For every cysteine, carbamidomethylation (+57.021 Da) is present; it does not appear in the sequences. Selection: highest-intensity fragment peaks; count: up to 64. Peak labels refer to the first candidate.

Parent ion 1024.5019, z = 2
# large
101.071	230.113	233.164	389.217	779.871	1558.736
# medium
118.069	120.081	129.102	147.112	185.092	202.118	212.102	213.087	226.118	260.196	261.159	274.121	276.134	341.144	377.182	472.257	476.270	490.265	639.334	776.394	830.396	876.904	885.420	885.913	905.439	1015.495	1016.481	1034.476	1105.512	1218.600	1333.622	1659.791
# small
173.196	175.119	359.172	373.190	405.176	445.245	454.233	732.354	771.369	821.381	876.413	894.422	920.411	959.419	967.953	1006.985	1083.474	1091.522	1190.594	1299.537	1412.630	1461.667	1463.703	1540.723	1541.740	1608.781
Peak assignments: 147.11: y1 +K; 260.20: y2 +L; 476.27: y4 +SE; 639.33: y5 +Y; 776.39: y6 +H; 905.44: y7 +E; 1034.48: y8 +E; 1105.51: y9 +A; 1218.60: y10 +L; 1333.62: y11 +D; 1558.74: y13 +PQ; 779.87: y13^2+; 894.42: y15^2+ +QT; 967.95: y16^2+ +F; 261.16: b2 +LF; 389.22: b3 +Q; 490.27: b4 +T; 830.40: b7 +PQD; 129.10: y1-H2O; 1540.72: y13-H2O; 885.42: y15-H2O^2+; 472.26: b4-H2O; 821.38: b14-H2O^2+; 233.16: a2; 1015.50: p-H2O^2+; 202.12: int QT-CO; 212.10: int QT-H2O; 226.12: int PQ; 230.11: int QT; 276.13: int FQ; 341.14: int PQD; 359.17: int FQT-H2O; 377.18: int FQT; 101.07: Q immonium; 120.08: F immonium
Leading candidate: LFQTPQDLAEEHYSELK (99%)
Mods: none | Elemental formula: C92H138N22O31 | Intensity explained: 77% | Bond coverage: 14 of 16 | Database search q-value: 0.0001 | Neutral mass: 2046.989 Da | Stretches of unproven order: P5-Q6, S14-E15

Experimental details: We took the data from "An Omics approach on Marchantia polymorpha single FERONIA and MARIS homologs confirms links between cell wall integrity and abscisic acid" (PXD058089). Derived from Marchantia polymorpha. Sample conditions: run type: fraction series; material: thallus with rhizoids; pooled conditions: Tak-1, Tak-2, Mpfer-1, Mpmri-1; extract: strong cation exchange fractionation; fraction: SCX fraction 7. Digestion was done with trypsin. Measured on Q Exactive Plus (HCD).